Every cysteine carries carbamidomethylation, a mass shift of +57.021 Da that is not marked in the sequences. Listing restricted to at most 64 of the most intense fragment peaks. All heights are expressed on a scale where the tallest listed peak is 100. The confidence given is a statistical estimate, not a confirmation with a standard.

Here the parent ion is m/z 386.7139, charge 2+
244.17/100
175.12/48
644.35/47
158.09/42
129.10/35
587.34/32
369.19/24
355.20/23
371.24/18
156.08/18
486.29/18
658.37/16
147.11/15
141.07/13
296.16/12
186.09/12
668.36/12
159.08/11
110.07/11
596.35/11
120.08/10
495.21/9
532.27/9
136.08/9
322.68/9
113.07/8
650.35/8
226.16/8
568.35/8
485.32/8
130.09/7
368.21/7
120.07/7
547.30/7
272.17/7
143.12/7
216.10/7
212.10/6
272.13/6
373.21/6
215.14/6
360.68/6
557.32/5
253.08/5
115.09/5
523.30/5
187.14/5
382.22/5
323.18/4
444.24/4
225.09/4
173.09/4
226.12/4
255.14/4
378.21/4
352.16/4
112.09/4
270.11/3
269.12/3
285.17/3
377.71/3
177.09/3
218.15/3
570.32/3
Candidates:
#1 NATLEPK - confident, 99%
Modifications: none
Mass error: +0.7 ppm
Intensity explained: 40%
Backbone bonds with an ion: 5 of 6
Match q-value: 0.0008
Residues the ladder does not order: N1-A2
Annotated peaks:
129.10: y1-H2O
130.09: y1-NH3
147.11: y1
158.09: a2
186.09: b2
226.16: y2-H2O
244.17: y2
269.12: b3-H2O
270.11: b3-NH3
285.17: y5-H2O(2+)
355.20: y3-H2O
373.21: y3
377.71: p-H2O(2+)
486.29: y4
587.34: y5

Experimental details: The specimen is from Danio rerio. Experimental condition: material: gut; genotype: wild type. Proteolysis: trypsin. Which instrument and fragmentation? Orbitrap Exploris 480 and HCD.